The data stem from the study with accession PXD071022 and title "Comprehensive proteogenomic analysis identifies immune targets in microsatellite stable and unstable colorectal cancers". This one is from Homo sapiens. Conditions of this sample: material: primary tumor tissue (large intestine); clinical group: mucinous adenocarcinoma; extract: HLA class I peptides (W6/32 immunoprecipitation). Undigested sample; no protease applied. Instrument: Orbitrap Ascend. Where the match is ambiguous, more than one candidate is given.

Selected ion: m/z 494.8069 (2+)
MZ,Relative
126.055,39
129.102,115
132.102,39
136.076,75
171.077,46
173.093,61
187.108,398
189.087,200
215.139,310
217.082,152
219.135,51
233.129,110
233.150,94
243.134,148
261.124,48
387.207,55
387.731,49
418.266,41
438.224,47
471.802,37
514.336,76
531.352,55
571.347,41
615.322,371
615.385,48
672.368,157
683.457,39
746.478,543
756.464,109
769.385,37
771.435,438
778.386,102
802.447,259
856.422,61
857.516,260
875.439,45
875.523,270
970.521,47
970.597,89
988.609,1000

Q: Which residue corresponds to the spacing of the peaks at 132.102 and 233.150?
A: Delta = 101.048; match: threonine (T) (residue mass 101.048).

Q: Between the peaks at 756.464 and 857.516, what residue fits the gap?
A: The gap comes to 101.052. The residue that fits is threonine (T), residue mass 101.048.

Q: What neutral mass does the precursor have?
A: It comes to 987.599 Da, via (m/z − 1.00728) × 2.

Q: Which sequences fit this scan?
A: LESKLGKTI, confident

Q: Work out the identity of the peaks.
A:
- 988.609: precursor
- 746.478: y7
- 215.139: a2
- 875.523: y8
- 857.516: b8
- 243.134: b2
- 756.464: b7
- 233.150: y2
- 531.352: y5
- 418.266: y4
- 571.347: b5
- 132.102: y1
Probable co-eluting peptide: SEVERPASI (2+), giving b2 217.082, y2 219.135, y6 672.368, b7 769.385, y7 771.435, b8 856.422